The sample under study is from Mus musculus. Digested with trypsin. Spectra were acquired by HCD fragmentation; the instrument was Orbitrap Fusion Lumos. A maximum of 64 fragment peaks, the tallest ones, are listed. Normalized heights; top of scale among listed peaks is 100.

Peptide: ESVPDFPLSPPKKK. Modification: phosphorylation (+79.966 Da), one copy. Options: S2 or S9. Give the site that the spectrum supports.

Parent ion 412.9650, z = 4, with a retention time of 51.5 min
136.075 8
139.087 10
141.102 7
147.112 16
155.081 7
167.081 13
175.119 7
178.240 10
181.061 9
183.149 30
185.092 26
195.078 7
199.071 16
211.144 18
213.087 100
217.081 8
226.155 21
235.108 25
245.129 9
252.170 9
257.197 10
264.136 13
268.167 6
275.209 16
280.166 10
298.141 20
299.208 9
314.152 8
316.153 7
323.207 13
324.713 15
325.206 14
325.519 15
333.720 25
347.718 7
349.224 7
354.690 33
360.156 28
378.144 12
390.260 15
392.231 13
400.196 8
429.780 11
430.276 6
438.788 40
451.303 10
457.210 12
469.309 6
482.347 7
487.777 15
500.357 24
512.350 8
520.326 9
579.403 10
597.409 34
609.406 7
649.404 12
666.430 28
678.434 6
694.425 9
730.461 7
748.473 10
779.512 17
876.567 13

For b_2 at 217.081, y_8+++ at 325.519 and y_8++ at 487.777, S9 gives a match and placement on S2 gives none. The modification lies on S9, hence ESVPDFPLS[+79.9663]PPKKK.

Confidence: confident
Ion assignments: y_8-H3PO4++ (438.79) | y_5 (597.41) | y_6-H3PO4 (666.43) | int(PDF) (360.16) | y_6-H3PO4++ (333.72) | y_4 (500.36) | b_3-H2O (298.14) | y_7-H3PO4 (779.51) | y_1 (147.11) | y_2 (275.21) | b_2-H2O (199.07) | y_8+++ (325.52) | y_8++ (487.78) | y_7-H3PO4++ (390.26) | y_8-H3PO4 (876.57) | int(PPK) (323.21) | int(PLS[+79.9663]) (378.14) | int(PDFP) (457.21) | y_2-H2O (257.20) | int(PPKK) (451.30) | y_5++ (299.21) | b_2 (217.08) | b_3 (316.15) | y_4-H2O (482.35)